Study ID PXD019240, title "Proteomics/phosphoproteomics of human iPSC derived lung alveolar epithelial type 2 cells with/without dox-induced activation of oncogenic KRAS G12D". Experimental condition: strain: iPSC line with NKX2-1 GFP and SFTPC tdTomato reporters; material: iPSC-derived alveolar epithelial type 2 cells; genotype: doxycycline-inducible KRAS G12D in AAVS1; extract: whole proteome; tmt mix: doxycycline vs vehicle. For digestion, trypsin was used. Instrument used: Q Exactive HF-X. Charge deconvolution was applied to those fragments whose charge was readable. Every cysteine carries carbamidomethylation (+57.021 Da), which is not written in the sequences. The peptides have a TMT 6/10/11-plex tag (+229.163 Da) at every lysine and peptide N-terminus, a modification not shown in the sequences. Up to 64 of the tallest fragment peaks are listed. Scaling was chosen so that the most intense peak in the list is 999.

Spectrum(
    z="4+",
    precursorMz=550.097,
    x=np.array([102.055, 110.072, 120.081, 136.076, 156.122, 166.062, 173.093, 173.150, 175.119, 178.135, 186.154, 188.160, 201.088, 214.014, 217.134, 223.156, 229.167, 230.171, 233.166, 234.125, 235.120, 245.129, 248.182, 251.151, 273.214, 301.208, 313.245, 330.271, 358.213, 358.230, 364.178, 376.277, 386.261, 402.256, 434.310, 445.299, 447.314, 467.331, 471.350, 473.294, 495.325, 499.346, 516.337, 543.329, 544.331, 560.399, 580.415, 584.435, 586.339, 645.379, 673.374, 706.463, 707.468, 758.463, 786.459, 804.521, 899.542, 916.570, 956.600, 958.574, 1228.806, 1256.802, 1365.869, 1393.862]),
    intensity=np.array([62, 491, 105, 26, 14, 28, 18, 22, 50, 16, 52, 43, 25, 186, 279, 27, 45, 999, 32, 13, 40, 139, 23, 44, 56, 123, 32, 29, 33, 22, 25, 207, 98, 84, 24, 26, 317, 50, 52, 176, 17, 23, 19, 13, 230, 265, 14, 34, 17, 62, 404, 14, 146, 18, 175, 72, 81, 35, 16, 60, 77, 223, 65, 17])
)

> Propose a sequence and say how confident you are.
ATAAELLKHPFLAK (prob. 0.99)

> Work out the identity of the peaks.
102.055: Imm-E; 110.072: Imm-H; 120.081: Imm-F; 173.093: int(TA); 201.088: int(AE); 217.134: int(PF-CO); 230.171: whole tag; 235.120: int(HP); 245.129: int(PF); 273.214: a1; 301.208: b1; 358.213: int(PFL); 376.277: y1; 402.256: b2; 445.299: a3; 447.314: y2; 467.331: int(KH-CO); 471.350: int(LK); 473.294: b3; 495.325: int(KH); 516.337: a4; 544.331: b4; 560.399: y3; 584.435: int(LLK); 645.379: a5; 673.374: b5; 706.463: y8(2+); 707.468: y4; 758.463: a6; 786.459: b6; 804.521: y5; 899.542: b7; 1228.806: a8; 1256.802: b8; 1365.869: a9; 1393.862: b9

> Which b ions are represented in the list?
b1, b2, b3, b4, b5, b6, b7, b8 and b9.